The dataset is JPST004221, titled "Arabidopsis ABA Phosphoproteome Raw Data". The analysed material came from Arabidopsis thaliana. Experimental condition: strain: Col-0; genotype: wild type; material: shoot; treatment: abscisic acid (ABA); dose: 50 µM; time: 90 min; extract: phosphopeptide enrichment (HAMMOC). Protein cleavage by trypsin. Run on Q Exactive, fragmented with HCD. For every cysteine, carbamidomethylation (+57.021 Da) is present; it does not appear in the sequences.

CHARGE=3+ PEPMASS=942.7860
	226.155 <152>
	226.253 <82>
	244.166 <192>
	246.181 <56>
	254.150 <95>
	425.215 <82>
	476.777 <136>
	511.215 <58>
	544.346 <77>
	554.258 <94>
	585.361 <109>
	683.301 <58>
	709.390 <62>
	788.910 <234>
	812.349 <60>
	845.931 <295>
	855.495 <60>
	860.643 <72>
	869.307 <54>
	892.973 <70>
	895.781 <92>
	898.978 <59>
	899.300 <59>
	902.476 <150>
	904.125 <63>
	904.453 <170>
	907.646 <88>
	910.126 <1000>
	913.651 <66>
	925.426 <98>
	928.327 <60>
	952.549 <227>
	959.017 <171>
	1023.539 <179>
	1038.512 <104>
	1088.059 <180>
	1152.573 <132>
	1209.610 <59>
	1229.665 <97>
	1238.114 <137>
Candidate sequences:
* AS(+79.97)LGNEEELINPFHDQPPVDTAKPK: very high, 99%
PTMs: phosphorylation on S2 | Calculated mass: 2825.3273 Da | Error: +3.1 ppm | Explained intensity: 75% | Bonds covered: 13 of 24 | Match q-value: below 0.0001 | Observed mass: 2825.336 Da | Order not shown by the fragments: A1-L3, P12-Q16, P18-D20, T21-K23, P24-K25
Fragment assignments: y2-18 226.155, y2 244.166, b3-98 254.150, b5-98 425.215, y9^2 476.777, y5 544.346, b6-98 554.258, b7-98 683.301, y14^2 788.910, b8-98 812.349, y15^2 845.931, y8 855.495, y16^2 902.476, prec-98^3 910.126, b9-98 925.426, y9 952.549, y17^2 959.017, y18^2 1023.539, b10-98 1038.512, y19^2 1088.059, y20^2 1152.573, y21^2 1209.610, y22^2 1238.114